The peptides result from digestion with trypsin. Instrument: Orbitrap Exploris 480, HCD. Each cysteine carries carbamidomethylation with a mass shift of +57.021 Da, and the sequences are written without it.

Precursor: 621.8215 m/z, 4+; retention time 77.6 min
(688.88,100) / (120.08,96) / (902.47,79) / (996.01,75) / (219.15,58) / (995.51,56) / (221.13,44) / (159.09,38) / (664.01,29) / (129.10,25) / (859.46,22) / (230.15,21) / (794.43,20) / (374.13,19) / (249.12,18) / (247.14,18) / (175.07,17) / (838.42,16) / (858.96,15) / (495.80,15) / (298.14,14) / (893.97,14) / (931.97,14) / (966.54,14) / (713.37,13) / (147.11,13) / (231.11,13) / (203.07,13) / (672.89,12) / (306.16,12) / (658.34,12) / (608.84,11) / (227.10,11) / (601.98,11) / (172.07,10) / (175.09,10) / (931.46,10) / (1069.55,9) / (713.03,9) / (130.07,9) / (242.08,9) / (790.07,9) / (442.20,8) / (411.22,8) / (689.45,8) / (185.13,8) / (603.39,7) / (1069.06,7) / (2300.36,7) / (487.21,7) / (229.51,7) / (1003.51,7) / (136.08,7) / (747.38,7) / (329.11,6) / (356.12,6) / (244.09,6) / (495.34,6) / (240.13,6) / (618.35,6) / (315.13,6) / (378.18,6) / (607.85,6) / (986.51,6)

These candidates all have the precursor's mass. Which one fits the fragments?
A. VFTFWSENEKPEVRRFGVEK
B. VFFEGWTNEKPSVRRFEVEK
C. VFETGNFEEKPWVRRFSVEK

Answer: A, VFTFWSENEKPEVRRFGVEK.

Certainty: 0.99
Interpreted peaks: {"imm(F)": 120.08, "y1-H2O": 129.10, "y1": 147.11, "imm(W)": 159.09, "a2": 219.15, "int FT-CO": 221.13, "int PE": 227.10, "int FT-H2O": 231.11, "int EN": 244.09, "b2": 247.14, "int FT": 249.12, "y8(2+)": 495.80, "y15(3+)": 601.98, "y10(2+)": 608.84, "y16(3+)": 664.01, "y11(2+)": 672.89, "y17(3+)": 713.03, "y17(3+)+i": 713.37, "y13(2+)": 794.43, "y14(2+)": 858.96, "y14(2+)+i": 859.46, "y15-NH3(2+)": 893.97, "y15(2+)": 902.47, "y16-H2O(2+)": 986.51, "y16(2+)": 995.51, "y16(2+)+i": 996.01}